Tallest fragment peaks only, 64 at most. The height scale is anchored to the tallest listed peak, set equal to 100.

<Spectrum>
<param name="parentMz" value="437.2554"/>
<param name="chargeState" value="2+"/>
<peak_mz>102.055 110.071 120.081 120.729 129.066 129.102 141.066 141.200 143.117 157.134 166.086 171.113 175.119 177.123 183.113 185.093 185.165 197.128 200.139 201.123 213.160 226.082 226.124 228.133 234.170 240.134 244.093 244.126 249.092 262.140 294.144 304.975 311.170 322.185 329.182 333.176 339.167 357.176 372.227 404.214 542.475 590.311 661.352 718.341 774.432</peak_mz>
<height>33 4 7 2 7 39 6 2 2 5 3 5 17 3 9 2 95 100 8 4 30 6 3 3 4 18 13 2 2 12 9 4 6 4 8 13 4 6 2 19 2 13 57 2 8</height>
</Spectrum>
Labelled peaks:
y2 262.140
y3 333.176
y4 404.214
y6 590.311
y7 661.352
y8 774.432
b2 213.160
y1-H2O 129.102
y2-H2O 244.126
a2 185.165
VA-CO internal 143.117
VA internal 171.113
ASVA internal 329.182
VAAD internal 357.176
Leading candidate: VLASVAADK, firm, 99%
Formula: C38H68N10O13
Mass error: -0.6 ppm
Protein match: Glutamine--fructose-6-phosphate aminotransferase [isomerizing] (glmS, P0CI73)
Protein positions: 411-419
Neutral mass: 872.496 Da
Residues whose order the peaks leave open: S4-V5, D8-K9

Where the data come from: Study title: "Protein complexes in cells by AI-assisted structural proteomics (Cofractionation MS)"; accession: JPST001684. Sample from Bacillus subtilis subsp. subtilis str. 168. The sample: strain: 168. Digested with trypsin. Spectra from Q Exactive.